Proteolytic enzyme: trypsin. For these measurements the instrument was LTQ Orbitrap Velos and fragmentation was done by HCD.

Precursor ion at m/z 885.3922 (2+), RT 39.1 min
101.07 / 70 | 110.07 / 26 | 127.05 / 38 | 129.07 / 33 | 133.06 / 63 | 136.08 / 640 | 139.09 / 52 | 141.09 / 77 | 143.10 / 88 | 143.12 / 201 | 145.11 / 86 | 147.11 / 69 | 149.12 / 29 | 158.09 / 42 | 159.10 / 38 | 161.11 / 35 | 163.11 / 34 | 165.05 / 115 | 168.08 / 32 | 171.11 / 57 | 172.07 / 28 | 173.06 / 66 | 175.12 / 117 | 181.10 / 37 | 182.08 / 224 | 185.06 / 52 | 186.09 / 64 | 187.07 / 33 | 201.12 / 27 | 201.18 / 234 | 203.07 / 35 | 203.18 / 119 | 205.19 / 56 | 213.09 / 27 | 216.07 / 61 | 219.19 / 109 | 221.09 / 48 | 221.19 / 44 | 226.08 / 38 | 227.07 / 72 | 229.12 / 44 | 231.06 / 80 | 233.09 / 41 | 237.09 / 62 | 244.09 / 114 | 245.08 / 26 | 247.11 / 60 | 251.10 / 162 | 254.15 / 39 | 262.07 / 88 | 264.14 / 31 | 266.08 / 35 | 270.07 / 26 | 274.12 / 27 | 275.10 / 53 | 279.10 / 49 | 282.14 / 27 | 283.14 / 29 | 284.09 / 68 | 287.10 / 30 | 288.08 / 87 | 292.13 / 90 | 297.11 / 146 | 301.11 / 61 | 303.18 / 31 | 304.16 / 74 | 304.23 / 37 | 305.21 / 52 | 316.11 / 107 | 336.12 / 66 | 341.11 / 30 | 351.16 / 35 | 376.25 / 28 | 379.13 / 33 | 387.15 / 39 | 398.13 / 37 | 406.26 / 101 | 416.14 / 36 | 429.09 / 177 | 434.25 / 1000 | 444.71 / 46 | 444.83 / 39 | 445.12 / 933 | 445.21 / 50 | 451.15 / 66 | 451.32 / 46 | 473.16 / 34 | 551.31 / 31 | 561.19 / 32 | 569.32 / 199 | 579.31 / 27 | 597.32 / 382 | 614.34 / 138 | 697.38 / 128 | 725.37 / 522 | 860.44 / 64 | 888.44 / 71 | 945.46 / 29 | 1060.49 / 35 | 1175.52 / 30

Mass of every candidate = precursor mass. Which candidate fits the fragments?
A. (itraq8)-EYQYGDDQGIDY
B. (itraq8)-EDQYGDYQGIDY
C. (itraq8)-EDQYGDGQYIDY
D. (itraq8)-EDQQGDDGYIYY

Option A, (itraq8)-EYQYGDDQGIDY. The counts of b and y ions that match are 9 for A, 4 for B, 3 for C and 2 for D.

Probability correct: 99%
Fragment assignments: y(1) at 182.08, y(2) at 297.11, b(1) at 434.25, b(2) at 597.32, b(3) at 725.37, b(4) at 888.44, b(5) at 945.46, b(6) at 1060.49, b(7) at 1175.52, y(2)-H2O at 279.10, b(2)-H2O at 579.31, a(1) at 406.26, a(2) at 569.32, a(3) at 697.38, a(4) at 860.44, int(GDD) at 288.08, int(DQG) at 301.11, int(YGD) at 336.12, int(GDDQ) at 416.14, int(YGDD) at 451.15, imm Q at 101.07, imm Y at 136.08, intact tag at 305.21